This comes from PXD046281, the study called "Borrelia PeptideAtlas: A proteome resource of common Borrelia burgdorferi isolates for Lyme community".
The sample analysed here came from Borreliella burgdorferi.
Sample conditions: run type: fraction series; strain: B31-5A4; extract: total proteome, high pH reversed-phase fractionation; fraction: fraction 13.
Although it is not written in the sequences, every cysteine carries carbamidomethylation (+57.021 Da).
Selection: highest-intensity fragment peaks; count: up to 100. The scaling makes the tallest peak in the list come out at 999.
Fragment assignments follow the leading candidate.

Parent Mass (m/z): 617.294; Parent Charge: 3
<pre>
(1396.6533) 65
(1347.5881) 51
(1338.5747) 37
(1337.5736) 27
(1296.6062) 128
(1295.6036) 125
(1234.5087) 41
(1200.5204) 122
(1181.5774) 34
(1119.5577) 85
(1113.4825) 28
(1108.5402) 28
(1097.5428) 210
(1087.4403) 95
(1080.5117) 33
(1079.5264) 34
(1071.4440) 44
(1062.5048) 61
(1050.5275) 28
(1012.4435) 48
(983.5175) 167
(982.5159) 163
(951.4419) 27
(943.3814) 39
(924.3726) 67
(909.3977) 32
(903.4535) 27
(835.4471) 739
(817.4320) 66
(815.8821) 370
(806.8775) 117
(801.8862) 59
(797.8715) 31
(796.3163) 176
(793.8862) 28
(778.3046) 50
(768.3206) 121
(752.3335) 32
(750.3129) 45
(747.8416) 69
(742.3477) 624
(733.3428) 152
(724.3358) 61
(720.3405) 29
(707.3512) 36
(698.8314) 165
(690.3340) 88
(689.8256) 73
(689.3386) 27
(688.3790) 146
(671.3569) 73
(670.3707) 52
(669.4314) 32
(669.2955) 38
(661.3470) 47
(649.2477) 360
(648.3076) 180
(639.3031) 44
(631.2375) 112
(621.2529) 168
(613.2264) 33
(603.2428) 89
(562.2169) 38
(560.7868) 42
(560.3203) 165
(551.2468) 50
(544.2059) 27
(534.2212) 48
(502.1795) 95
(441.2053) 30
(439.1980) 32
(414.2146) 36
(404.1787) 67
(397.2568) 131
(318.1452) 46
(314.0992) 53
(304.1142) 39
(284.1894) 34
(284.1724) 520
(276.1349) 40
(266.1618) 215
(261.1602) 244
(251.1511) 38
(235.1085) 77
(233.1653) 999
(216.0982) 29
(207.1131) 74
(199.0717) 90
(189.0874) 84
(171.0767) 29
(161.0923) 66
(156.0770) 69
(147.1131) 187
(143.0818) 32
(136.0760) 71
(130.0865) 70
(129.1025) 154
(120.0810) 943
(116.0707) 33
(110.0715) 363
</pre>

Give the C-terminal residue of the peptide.
Lysine (K).

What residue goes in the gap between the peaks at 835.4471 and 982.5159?
Observed 147.0688, residue mass 147.0684, matched to phenylalanine (F).

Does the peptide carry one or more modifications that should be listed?
Yes, this peptide has acetylation on the N-terminus and oxidation on M6.

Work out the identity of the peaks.
y1+	147.1131
y2+	284.1724
y3+	397.2568
y4+	560.3203
y5+	688.3790
y6+	835.4471
y7+	982.5159
y8+	1097.5428
y1-H2O+	129.1025
y1-NH3+	130.0865
y2-H2O+	266.1618
y5-NH3+	671.3569
y8-H2O+	1079.5264
y8-NH3+	1080.5117
y10-CH4SO+	1295.6036
y11-CH4SO+	1396.6533
internal STD	304.1142
internal YLH	414.2146
internal FQY	439.1980
immonium H	110.0715
immonium F	120.0810
immonium Y	136.0760
y7+ isotope	983.5175
y10-CH4SO+ isotope	1296.6062

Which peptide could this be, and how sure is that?
[+42.0106]-IFSTDM[+15.9949]DFFQYLHK
Certainty: 90%
Other contenders: none in contention

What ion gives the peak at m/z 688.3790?
The signal at m/z 688.3790 is annotated y5+: the last 5 residues (QYLHK), charge 1+.

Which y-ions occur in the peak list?
y1, y2, y3, y4, y5, y6, y7 and y8.